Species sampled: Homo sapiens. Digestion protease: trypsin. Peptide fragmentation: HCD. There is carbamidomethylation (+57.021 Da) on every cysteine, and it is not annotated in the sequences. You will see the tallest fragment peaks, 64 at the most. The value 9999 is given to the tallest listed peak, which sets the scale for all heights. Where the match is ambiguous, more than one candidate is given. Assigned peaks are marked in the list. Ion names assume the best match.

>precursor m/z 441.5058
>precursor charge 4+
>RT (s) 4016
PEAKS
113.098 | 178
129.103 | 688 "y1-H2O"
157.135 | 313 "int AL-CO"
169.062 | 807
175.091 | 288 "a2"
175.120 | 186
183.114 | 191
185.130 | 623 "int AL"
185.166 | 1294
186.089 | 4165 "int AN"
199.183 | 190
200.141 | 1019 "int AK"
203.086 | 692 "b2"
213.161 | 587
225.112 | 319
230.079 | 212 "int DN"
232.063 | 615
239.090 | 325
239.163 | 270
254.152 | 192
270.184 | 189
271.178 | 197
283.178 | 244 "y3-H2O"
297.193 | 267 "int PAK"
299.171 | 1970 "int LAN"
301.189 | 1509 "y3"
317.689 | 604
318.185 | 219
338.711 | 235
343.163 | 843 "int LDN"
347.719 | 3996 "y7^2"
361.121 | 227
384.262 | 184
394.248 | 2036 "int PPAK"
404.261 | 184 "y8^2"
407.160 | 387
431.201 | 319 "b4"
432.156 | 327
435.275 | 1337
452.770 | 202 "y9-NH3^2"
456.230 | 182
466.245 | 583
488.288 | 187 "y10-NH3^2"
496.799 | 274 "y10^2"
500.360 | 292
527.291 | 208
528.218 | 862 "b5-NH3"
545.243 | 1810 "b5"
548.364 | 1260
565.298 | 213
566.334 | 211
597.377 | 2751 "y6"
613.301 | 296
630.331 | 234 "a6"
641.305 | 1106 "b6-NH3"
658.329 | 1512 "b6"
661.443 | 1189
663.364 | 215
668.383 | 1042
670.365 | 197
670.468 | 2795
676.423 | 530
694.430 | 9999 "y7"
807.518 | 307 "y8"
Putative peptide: MALDNLLANLPPAKPGK
Confidence: very strong
Chemical formula: C79H135N21O22S; Mass error: +7.3 ppm; Explained intensity: 68%; Cleavages seen: 9 of 16; From protein: GTPase-activating protein and VPS9 domain-containing protein 1 (GAPVD1, Q14C86); Protein positions: 435-451; Protein's organism: Homo sapiens; Precursor neutral mass: 1761.994 Da; Stretches of unproven order: M1-A2, L3-D4, A8-N9, P12-K14, P15-K17